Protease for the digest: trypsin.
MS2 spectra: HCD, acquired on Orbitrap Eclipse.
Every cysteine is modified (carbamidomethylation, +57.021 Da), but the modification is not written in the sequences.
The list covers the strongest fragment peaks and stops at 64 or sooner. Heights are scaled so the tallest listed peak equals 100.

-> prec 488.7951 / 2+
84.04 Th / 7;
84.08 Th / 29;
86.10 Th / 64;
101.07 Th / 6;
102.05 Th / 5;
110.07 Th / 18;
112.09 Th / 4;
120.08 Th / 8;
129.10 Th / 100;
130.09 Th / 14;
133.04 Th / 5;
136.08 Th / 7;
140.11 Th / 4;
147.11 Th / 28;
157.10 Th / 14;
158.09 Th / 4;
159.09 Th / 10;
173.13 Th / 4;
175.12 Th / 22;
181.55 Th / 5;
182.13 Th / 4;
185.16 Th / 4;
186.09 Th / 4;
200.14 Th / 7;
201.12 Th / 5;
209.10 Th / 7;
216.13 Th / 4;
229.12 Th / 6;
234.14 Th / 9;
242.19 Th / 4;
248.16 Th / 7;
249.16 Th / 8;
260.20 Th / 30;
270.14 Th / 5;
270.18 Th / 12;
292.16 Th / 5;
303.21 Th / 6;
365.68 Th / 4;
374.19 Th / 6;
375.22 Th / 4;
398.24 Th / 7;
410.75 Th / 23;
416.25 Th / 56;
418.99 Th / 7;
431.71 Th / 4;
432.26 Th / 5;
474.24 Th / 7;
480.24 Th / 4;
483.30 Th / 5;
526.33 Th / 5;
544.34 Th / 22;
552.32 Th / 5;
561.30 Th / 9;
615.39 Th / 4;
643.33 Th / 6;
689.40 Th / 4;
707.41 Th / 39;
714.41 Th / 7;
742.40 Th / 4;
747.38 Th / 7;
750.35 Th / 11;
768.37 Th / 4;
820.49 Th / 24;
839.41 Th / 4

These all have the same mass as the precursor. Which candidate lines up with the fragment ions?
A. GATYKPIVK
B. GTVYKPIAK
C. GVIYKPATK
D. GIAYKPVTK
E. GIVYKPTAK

Best fit: C
Number of matched b and y ions: 1 for A, 1 for B, 9 for C, 2 for D and 5 for E.

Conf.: 99%
Fragment assignments: 147.11 (y1), 248.16 (y2), 416.25 (y4), 544.34 (y5), 707.41 (y6), 820.49 (y7), 410.75 (y7 2+), 157.10 (b2), 270.18 (b3), 130.09 (y1-NH3), 398.24 (y4-H2O), 526.33 (y5-H2O), 689.40 (y6-H2O), 129.10 (a2), 242.19 (a3), 270.14 (int. PAT), 292.16 (int. YK), 84.08 (immonium K-NH3), 86.10 (immonium L/I), 136.08 (immonium Y)